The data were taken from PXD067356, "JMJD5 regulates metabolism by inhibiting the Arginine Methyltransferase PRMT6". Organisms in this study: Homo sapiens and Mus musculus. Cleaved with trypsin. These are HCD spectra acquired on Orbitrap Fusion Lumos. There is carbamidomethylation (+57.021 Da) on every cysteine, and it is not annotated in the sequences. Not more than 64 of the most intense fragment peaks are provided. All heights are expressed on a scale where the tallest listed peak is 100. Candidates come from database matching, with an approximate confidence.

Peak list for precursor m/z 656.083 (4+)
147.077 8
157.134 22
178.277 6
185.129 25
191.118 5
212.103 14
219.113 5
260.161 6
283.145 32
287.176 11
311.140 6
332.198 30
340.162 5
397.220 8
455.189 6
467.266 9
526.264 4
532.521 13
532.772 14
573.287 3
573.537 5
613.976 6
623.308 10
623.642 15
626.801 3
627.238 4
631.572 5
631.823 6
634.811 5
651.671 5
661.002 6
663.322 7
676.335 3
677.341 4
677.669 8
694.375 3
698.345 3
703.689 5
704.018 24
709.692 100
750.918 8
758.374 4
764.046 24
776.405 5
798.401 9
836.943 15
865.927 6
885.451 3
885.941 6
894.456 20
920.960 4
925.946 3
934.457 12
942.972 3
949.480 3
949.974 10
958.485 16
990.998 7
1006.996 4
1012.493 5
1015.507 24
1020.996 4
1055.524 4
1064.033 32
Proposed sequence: LAFYPNQDGDILRDQVLHEHIQ 99%
Modifications: none; Elemental formula: C117H177N33O36; Calculated monoisotopic mass: 2620.3034 Da; Matched intensity: 70%; Neutral mass: 2620.303 Da; Order not fixed by the main ion series: L1-A2, G9-D10, L12-V16
Assignments:
147.077,y1
157.134,a2
185.129,b2
191.118,internal-AF-CO
212.103,internal-PN
219.113,internal-AF
260.161,y2
283.145,internal-FY-CO
311.140,internal-FY
332.198,b3
340.162,internal-PNQ
397.220,y3
455.189,internal-PNQD
526.264,y4
573.287,y19 4+
573.537,y19 4+ iso1
627.238,internal-PNQDGD
663.322,y5
677.341,y17 3+
677.669,y17 3+ iso1
694.375,y11 2+
709.692,y18 3+
750.918,y12 2+
764.046,y19 3+
776.405,y6
836.943,y14 2+
885.451,y15-H2O 2+
885.941,y15-NH3 2+
894.456,y15 2+
949.480,y16-H2O 2+
949.974,y16-NH3 2+
958.485,y16 2+
1006.996,y17-NH3 2+
1015.507,y17 2+
1055.524,y18-NH3 2+
1064.033,y18 2+